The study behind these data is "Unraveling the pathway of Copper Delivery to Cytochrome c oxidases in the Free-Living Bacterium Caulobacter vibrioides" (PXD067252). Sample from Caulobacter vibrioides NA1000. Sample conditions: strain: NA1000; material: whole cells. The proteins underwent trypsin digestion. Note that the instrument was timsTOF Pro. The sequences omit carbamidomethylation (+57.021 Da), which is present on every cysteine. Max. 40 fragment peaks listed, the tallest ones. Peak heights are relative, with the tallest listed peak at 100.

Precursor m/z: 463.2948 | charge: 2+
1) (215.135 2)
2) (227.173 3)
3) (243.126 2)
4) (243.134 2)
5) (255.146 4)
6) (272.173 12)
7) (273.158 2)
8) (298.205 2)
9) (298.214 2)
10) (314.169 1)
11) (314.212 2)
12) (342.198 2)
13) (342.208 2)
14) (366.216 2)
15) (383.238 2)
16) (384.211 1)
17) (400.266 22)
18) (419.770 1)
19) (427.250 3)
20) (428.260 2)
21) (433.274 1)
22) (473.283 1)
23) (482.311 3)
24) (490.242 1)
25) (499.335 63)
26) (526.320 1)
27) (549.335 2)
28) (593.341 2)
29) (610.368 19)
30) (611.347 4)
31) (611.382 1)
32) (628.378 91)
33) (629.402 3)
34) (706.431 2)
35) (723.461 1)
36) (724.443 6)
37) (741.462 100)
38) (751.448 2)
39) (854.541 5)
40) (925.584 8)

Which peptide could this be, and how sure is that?
ALLEVKPR - firm, 99%

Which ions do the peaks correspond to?
y2	272.173
y3	400.266
y4	499.335
y5	628.378
y6	741.462
y7	854.541
b3	298.214
b4	427.250
b5	526.320
y2-NH3	255.146
y3-NH3	383.238
y4-NH3	482.311
y5-H2O	610.368
y5-NH3	611.347
y6-H2O	723.461
y6-NH3	724.443
precursor	925.584
int. LL	227.173
int. LE	243.134